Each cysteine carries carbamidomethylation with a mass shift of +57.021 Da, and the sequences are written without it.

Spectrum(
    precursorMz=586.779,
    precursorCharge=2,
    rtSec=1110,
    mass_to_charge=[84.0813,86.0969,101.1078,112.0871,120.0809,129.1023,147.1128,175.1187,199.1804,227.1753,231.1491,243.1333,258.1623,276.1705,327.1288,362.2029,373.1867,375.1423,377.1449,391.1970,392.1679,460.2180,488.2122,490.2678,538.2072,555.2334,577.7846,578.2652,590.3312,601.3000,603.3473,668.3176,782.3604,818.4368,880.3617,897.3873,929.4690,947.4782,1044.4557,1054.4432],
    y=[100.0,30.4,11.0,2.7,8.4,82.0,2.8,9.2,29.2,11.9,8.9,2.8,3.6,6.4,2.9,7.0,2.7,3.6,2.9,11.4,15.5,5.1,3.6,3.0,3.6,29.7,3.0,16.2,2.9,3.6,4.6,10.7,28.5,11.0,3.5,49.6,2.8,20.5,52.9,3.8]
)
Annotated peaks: 84.0813 = immonium K-NH3, 1044.4557 = y8, 897.3873 = y7, 86.0969 = immonium L/I, 555.2334 = y4, 782.3604 = y6, 578.2652 = precursor-NH3++, 392.1679 = y3, 391.1970 = b3, 101.1078 = a1, 668.3176 = y5, 175.1187 = y1, 120.0809 = immonium F, 276.1705 = b2, 601.3000 = b5-NH3, 488.2122 = b4-NH3, 538.2072 = y4-NH3, 258.1623 = b2-H2O, 375.1423 = y3-NH3, 880.3617 = y7-NH3, 377.1449 = FDN internal, 112.0871 = immonium R-NH3, 373.1867 = b3-H2O
Possible sequences:
- KFDNLYGCR (confidence 99%)
Mods: only the fixed ones
Elemental formula: C51H77N15O15S
Calculated monoisotopic mass: 1171.5444 Da
Share of listed intensity explained: 67%
Source protein: Adenosylhomocysteinase (AHCY, P23526)
Protein's organism: Homo sapiens
Measured neutral mass: 1171.543 Da
Stretches of unproven order: G7-C8
Looks chimeric with: LLESQLQSQK, charge 2, m/z 587.33; its peaks: 147.1128 = y1, 227.1753 = b2, 362.2029 = y3, 603.3473 = y5, 818.4368 = y7, 947.4782 = y8

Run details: Biological source: Homo sapiens. Recorded for this sample: run type: fraction series; strain: MHCC97H; material: cells; health: hepatocellular carcinoma; method: Q Exactive, data-dependent LC-MS/MS; fraction: fraction 4. Peptide fragmentation: HCD.